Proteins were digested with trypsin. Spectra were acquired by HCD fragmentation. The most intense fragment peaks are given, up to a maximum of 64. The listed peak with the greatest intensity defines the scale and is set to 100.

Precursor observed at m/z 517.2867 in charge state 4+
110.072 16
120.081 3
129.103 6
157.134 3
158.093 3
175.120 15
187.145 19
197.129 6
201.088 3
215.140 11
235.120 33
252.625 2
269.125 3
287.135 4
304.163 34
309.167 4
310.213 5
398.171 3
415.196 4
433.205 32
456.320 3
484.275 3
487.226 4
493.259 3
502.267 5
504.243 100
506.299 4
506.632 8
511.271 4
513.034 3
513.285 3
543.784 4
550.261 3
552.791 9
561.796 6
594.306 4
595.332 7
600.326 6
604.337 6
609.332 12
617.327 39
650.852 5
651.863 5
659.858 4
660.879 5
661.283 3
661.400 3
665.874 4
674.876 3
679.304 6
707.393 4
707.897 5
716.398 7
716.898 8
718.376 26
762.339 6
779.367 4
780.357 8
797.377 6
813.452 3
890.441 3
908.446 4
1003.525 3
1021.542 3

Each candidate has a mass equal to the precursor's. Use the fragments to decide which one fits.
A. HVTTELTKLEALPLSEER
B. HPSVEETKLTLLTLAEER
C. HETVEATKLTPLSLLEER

B (HPSVEETKLTLLTLAEER). How many b and y ions does each candidate match? 3 for A, 17 for B and 3 for C.

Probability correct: 99%
Explained peaks: 110.072: imm(H); 158.093: y1-17; 175.120: y1; 187.145: internal-LT-28; 197.129: internal-LT-18; 201.088: internal-AE; 215.140: internal-LT; 235.120: b2; 252.625: y4^2; 287.135: y2-17; 304.163: y2; 309.167: y5^2; 415.196: y3-18; 433.205: y3; 456.320: internal-KLTL; 502.267: b9-18^2; 504.243: y4; 511.271: b9^2; 513.034: precursor-17^4; 513.285: precursor-17^4 iso1; 550.261: b5; 552.791: b10-18^2; 561.796: b10^2; 609.332: b11-18^2; 617.327: y5; 665.874: b12-18^2; 674.876: b12^2; 679.304: b6; 716.398: b13-18^2; 716.898: b13-18^2 iso1; 718.376: y6; 762.339: b7-18; 780.357: b7; 813.452: y7-18; 890.441: b8-18; 908.446: b8; 1003.525: b9-18; 1021.542: b9